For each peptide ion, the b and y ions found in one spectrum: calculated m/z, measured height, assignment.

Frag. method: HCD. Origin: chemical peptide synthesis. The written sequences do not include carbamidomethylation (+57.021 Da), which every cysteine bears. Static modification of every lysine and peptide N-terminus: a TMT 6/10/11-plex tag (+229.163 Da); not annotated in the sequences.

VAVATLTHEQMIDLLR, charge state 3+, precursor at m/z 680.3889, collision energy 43
```
175.119 Th, 78 <y1>
288.203 Th, 11 <y2>
329.239 Th, 40 <b1>
400.276 Th, 83 <b2>
401.287 Th, 86 <y3>
499.344 Th, 75 <b3>
511.813 Th, 11 <b8²⁺>
516.314 Th, 13 <y4>
570.381 Th, 98 <b4>
576.335 Th, 11 <b9²⁺>
577.803 Th, 10 <y9²⁺>
629.398 Th, 17 <y5>
640.364 Th, 16 <b10²⁺>
671.429 Th, 100 <b5>
735.393 Th, 6 <y12²⁺>
760.439 Th, 24 <y6>
784.513 Th, 30 <b6>
885.561 Th, 36 <b7>
888.497 Th, 38 <y7>
1017.540 Th, 44 <y8>
1154.599 Th, 21 <y9>
```

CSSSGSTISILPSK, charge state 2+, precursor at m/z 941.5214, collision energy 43
```
376.276 Th, 61 <y1>
390.201 Th, 54 <b1>
463.308 Th, 22 <y2>
477.233 Th, 26 <b2>
560.361 Th, 100 <y3>
564.265 Th, 25 <b3>
651.297 Th, 20 <b4>
673.445 Th, 23 <y4>
708.318 Th, 27 <b5>
795.350 Th, 38 <b6>
896.398 Th, 43 <b7>
1009.482 Th, 21 <b8>
1096.514 Th, 20 <b9>
```

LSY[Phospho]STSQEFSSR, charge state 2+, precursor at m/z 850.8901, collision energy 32
```
175.119 Th, 54 <y1>
262.151 Th, 23 <y2>
343.254 Th, 100 <b1>
349.183 Th, 30 <y3>
430.286 Th, 29 <b2>
496.251 Th, 69 <y4>
625.294 Th, 20 <y5>
673.316 Th, 12 <b3>
753.353 Th, 12 <y6>
760.348 Th, 10 <b4>
840.385 Th, 19 <y7>
861.396 Th, 18 <b5>
941.432 Th, 10 <y8>
948.428 Th, 8 <b6>
1028.464 Th, 13 <y9>
1076.486 Th, 13 <b7>
1205.529 Th, 31 <b8>
1271.494 Th, 8 <y10>
1352.597 Th, 11 <b9>
1358.526 Th, 40 <y11>
1439.629 Th, 2 <b10>
1526.661 Th, 11 <b11>
```